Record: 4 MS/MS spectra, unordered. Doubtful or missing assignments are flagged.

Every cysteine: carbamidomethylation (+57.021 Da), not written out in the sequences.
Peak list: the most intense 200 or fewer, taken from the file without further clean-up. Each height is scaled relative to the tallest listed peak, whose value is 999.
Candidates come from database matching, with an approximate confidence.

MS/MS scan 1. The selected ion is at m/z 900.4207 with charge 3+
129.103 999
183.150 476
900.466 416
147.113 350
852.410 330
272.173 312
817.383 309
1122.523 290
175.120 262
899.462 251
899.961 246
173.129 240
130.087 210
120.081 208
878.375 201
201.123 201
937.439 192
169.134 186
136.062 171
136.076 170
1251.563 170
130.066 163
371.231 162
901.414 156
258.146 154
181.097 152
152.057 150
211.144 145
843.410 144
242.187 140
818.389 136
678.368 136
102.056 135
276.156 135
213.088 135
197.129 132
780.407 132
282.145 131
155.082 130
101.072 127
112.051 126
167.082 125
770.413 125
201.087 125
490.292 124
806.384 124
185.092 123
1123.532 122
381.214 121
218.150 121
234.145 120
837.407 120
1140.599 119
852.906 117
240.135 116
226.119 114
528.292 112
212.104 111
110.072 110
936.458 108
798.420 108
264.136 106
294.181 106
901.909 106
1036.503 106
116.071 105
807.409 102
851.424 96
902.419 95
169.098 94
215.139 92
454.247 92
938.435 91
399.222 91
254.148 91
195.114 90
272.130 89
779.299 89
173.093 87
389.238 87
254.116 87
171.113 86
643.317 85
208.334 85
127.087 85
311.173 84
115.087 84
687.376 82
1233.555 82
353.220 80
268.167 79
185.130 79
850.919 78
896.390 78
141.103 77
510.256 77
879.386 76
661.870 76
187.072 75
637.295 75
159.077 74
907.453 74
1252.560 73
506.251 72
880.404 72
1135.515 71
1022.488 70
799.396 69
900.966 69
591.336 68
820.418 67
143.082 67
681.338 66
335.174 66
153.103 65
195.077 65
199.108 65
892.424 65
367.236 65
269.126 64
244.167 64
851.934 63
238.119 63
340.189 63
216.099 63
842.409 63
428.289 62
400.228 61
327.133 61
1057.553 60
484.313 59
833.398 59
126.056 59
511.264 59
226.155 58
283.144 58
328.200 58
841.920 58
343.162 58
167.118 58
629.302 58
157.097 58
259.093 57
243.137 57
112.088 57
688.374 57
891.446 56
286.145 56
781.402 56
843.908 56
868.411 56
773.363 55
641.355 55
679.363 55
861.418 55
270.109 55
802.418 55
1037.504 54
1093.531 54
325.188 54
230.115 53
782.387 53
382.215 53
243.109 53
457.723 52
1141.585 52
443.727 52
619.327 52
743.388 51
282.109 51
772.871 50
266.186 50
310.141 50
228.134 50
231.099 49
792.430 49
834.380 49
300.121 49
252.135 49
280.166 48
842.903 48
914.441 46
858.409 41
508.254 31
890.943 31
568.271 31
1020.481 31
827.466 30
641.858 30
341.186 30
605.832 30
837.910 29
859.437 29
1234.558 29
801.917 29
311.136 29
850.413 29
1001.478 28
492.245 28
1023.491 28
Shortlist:
  LKELGTNATET(+79.97)PIEGEEESTTLEK	0.80
  LKELGTNAT(+79.97)ETPIEGEEESTTLEK	0.10
  LKELGT(+79.97)NATETPIEGEEESTTLEK	0.05
The peaks do not settle the modification site.
Source protein: dynamin GTPase (NCU09808, Q7SDJ3)
Interpreted peaks for the first candidate: {"129.103": "y1-H2O", "147.113": "y1", "1122.523": "y10", "130.087": "y1-NH3", "1251.563": "y11", "130.066": "y2-NH3(2+)", "371.231": "b3", "258.146": "y2-H2O", "242.187": "b2", "678.368": "y6", "102.056": "E immonium", "276.156": "y2", "490.292": "y4", "1123.532": "y10 M+1", "234.145": "b4-NH3(2+)", "1140.599": "b11-H3PO4", "936.458": "y8", "807.409": "y7", "389.238": "y3", "1233.555": "y11-H2O", "353.220": "b3-H2O", "1252.560": "y11 M+1", "591.336": "y5", "340.189": "internal-PIE", "1057.553": "b10", "484.313": "b4", "619.327": "b12-H3PO4(2+)", "772.871": "y14-H3PO4(2+)", "827.466": "b8", "1234.558": "y11-H2O M+1"}

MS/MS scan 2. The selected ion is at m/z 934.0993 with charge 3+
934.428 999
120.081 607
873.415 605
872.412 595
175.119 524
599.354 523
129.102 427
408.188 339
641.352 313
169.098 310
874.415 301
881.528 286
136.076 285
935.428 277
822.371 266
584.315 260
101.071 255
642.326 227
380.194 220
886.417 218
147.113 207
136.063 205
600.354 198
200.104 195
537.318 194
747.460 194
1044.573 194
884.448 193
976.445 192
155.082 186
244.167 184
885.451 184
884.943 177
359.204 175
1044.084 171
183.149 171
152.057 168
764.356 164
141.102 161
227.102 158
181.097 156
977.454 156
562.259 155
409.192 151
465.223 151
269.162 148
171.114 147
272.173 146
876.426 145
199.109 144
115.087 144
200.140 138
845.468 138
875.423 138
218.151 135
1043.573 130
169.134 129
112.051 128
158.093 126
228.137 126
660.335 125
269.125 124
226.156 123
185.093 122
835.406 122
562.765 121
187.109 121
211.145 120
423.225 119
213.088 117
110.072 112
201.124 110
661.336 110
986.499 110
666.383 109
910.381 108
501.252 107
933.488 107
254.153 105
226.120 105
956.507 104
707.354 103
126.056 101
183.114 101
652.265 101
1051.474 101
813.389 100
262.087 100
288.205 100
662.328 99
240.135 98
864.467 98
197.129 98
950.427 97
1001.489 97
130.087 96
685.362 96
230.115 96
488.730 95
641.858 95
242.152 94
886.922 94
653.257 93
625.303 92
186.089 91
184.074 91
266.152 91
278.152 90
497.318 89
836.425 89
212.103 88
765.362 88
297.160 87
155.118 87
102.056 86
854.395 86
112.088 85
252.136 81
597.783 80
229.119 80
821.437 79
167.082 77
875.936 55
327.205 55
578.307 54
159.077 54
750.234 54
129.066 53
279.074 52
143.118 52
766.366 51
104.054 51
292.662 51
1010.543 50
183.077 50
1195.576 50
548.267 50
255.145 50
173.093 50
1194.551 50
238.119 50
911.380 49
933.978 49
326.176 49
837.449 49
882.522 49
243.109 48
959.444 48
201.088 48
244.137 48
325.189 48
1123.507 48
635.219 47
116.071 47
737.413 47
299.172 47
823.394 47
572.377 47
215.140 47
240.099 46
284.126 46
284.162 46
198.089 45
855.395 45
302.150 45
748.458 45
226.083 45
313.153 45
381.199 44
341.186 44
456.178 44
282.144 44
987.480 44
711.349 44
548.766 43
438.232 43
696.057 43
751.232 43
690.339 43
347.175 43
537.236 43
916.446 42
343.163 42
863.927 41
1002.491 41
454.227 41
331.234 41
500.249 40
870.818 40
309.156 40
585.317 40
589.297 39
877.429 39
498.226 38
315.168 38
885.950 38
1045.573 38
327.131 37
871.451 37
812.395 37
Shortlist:
  AQGHAIEDPGFAQVAEQTDAPIET(+79.97)PK	0.90
Mods: phosphorylation on T24
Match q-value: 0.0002
Source protein: Putative RNA polymerase II transcriptional coactivator (80A10.210, Q872F4)
Interpreted peaks: {"120.081": "F immonium", "129.102": "y1-H2O", "822.371": "b8", "101.071": "Q immonium", "147.113": "y1", "200.104": "b2", "976.445": "b10", "244.167": "y2", "764.356": "y6", "977.454": "b10 M+1", "562.259": "b11(2+)", "465.223": "b5", "226.156": "y2-H2O", "835.406": "y7", "562.765": "b11(2+) M+1", "110.072": "H immonium", "666.383": "y6-H3PO4", "707.354": "b7", "1051.474": "y9", "950.427": "y8", "130.087": "y1-NH3", "488.730": "b10(2+)", "765.362": "y6 M+1", "102.056": "E immonium", "597.783": "b12(2+)", "327.205": "y3-H3PO4", "578.307": "b6", "766.366": "y6 M+2", "183.077": "b2-NH3", "1194.551": "b12", "1123.507": "b11", "737.413": "y7-H3PO4", "240.099": "b3-NH3", "711.349": "b14(2+)", "863.927": "y16-H3PO4(2+)"}

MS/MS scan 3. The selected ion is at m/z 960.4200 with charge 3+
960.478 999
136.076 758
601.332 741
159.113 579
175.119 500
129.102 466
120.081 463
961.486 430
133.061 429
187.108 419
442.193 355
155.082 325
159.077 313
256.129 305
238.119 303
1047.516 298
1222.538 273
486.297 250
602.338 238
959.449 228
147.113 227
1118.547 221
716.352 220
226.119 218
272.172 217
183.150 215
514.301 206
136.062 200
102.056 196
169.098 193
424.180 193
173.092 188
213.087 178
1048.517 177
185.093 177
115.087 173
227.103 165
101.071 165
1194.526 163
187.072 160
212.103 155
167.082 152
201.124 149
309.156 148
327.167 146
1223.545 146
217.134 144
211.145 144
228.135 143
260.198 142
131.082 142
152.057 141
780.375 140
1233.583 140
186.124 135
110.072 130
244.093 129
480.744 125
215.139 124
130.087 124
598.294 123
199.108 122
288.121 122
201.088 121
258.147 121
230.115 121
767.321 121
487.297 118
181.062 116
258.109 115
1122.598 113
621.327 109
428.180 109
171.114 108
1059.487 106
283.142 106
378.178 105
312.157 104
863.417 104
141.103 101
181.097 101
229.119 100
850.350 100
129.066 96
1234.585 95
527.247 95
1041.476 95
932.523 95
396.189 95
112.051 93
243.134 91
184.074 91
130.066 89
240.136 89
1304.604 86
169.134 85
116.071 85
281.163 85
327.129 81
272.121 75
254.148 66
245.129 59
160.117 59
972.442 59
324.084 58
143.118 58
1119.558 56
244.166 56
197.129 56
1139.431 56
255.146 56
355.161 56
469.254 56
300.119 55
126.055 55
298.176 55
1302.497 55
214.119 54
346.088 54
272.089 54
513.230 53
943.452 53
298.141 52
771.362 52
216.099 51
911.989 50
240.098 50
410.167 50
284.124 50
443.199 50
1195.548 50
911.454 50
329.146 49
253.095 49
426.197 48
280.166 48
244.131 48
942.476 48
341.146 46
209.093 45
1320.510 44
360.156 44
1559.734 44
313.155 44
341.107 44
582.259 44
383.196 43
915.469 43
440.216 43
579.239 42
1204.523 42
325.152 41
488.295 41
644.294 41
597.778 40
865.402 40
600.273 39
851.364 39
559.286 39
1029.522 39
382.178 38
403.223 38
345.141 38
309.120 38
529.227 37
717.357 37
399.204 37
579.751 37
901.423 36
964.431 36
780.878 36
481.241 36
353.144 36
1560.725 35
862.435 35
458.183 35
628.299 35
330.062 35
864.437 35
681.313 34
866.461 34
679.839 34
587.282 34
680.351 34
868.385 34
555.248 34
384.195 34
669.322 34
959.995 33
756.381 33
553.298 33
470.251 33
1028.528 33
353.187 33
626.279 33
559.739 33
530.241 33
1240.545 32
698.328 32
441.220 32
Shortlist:
  RTQT(+79.97)EATSDSYPGTADASPFDSPLER	0.55
  RT(+79.97)QTEATSDSYPGTADASPFDSPLER	0.40
The peaks do not settle the modification site.
Source protein: Delta-12 fatty acid desaturase (ods, Q7S463)
Interpreted peaks for the first candidate: {"136.076": "Y immonium", "601.332": "y5", "175.119": "y1", "120.081": "F immonium", "442.193": "internal-PGTAD", "256.129": "internal-PGT", "238.119": "internal-PGT-H2O", "1047.516": "y9", "1222.538": "b11-H3PO4", "602.338": "y5 M+1", "1118.547": "y10", "716.352": "y6", "514.301": "y4", "102.056": "E immonium", "1048.517": "y9 M+1", "101.071": "Q immonium", "212.103": "internal-GTA-H2O", "327.167": "internal-PGTA", "1223.545": "b11-H3PO4 M+1", "780.375": "y15(2+)", "1233.583": "y11", "480.744": "y8(2+)", "598.294": "b5-H3PO4", "288.121": "internal-TAD", "230.115": "internal-GTA", "767.321": "b6", "258.109": "internal-ADA", "1059.487": "b10-H3PO4", "863.417": "y7", "850.350": "b7-H2O", "1234.585": "y11 M+1", "1304.604": "y12", "972.442": "b9-H3PO4", "1119.558": "y10 M+1", "1139.431": "b10-H2O", "469.254": "b4-H3PO4", "300.119": "internal-DSP", "298.176": "internal-SPL", "1302.497": "b11-H2O", "513.230": "internal-PGTADA", "943.452": "y8-NH3", "771.362": "y15-H2O(2+)", "284.124": "b4(2+)", "443.199": "internal-PGTAD M+1", "280.166": "internal-SPL-H2O", "942.476": "y8-H2O", "1320.510": "b11", "360.156": "internal-PFD", "1559.734": "y15", "579.239": "b10(2+)", "644.294": "y12-NH3(2+)", "1029.522": "y9-H2O", "345.141": "internal-GTAD", "717.357": "y6 M+1", "780.878": "y15(2+) M+1", "481.241": "y8(2+) M+1", "1560.725": "y15 M+1", "669.322": "b6-H3PO4", "530.241": "b10-H3PO4(2+)"}

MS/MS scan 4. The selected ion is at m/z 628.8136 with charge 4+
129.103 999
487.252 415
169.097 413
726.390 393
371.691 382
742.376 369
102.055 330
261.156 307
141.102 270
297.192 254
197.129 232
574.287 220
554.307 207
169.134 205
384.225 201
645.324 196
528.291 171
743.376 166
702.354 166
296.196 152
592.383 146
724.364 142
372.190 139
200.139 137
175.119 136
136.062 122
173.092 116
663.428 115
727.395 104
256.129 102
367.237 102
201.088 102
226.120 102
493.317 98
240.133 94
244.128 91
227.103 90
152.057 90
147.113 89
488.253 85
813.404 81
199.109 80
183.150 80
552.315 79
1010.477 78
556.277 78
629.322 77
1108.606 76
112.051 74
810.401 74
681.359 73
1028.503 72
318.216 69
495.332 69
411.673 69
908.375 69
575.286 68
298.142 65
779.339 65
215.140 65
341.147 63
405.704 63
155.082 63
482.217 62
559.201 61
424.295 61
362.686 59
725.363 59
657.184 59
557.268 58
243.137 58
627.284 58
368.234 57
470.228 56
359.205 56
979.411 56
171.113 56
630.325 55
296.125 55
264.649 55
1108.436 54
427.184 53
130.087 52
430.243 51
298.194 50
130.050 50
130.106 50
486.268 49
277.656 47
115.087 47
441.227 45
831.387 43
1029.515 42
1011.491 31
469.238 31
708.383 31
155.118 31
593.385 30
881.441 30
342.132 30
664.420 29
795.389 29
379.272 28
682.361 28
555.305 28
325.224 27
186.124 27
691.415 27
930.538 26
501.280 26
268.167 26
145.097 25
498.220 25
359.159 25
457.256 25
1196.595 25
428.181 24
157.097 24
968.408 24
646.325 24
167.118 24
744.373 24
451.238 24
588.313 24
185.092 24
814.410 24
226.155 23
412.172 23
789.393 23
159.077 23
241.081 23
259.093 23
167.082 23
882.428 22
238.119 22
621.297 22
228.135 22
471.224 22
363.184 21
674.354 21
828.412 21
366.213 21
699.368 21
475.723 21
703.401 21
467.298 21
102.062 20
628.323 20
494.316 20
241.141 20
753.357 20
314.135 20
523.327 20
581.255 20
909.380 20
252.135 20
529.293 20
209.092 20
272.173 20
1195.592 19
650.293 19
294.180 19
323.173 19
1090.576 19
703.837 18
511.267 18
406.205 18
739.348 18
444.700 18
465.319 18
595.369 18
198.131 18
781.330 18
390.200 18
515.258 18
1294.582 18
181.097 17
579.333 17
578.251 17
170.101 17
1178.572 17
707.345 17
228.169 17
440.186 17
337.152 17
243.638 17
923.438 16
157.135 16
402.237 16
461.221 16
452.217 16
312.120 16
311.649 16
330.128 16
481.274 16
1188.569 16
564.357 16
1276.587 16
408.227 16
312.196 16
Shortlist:
  KTAT(+79.97)PAEEAEPAKPVVAPASPENK	0.80
  KT(+79.97)ATPAEEAEPAKPVVAPASPENK	0.15
The peaks do not settle the modification site.
Source protein: HMG box domain-containing protein (NCU03126, Q7SFW9)
Interpreted peaks for the first candidate: {"129.103": "y1-H2O", "487.252": "y4", "371.691": "y7(2+)", "742.376": "y7", "102.055": "E immonium", "261.156": "y2", "297.192": "internal-PAK", "574.287": "y5", "384.225": "b4-H3PO4", "645.324": "y6", "743.376": "y7 M+1", "702.354": "b14-H3PO4(2+)", "296.196": "internal-PVV", "592.383": "internal-PAKPVV", "724.364": "y7-H2O", "372.190": "y3-H2O", "256.129": "internal-PAS", "367.237": "internal-PVVA", "493.317": "internal-PAKPV", "240.133": "internal-APA", "244.128": "y4(2+)", "147.113": "y1", "488.253": "y4 M+1", "813.404": "y8", "552.315": "b6-H3PO4", "1010.477": "b10-H3PO4", "556.277": "y5-H2O", "1108.606": "y11", "810.401": "b8-H3PO4", "681.359": "b7-H3PO4", "908.375": "b8", "575.286": "y5 M+1", "298.142": "internal-PAE", "779.339": "b7", "341.147": "internal-PEN", "405.704": "b8-H3PO4(2+)", "424.295": "internal-KPVV", "362.686": "y7-H2O(2+)", "725.363": "y7-H2O M+1", "557.268": "y5-NH3", "470.228": "y4-NH3", "979.411": "b9", "296.125": "internal-SPE-H2O", "1108.436": "b10", "427.184": "internal-PAEE", "130.087": "y1-NH3", "298.194": "internal-PAK M+1", "130.106": "y1-H2O M+1", "441.227": "b9-H3PO4(2+)", "469.238": "y4-H2O", "593.385": "internal-PAKPVV M+1", "881.441": "b9-H3PO4", "795.389": "y23(3+)", "682.361": "b7-H3PO4 M+1", "325.224": "internal-KPV", "268.167": "internal-VAP", "498.220": "internal-PAEEA", "428.181": "internal-SPEN", "646.325": "y6 M+1", "744.373": "y7 M+2", "814.410": "y8 M+1", "789.393": "b23(3+)", "238.119": "internal-PAS-H2O", "363.184": "y7-H2O(2+) M+1", "494.316": "internal-PAKPV M+1", "241.141": "b5-H3PO4(2+)", "314.135": "internal-SPE", "909.380": "b8 M+1", "650.293": "b6", "1090.576": "y11-H2O", "406.205": "b8-H3PO4(2+) M+1", "390.200": "y3", "1178.572": "b12-H3PO4", "312.120": "internal-AEE-H2O", "330.128": "internal-AEE", "481.274": "b5-H3PO4"}

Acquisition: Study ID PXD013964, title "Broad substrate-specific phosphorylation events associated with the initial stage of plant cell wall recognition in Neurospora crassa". Sample organism: Neurospora crassa. Proteolytic enzyme: trypsin. The instrument in this experiment was Q Exactive.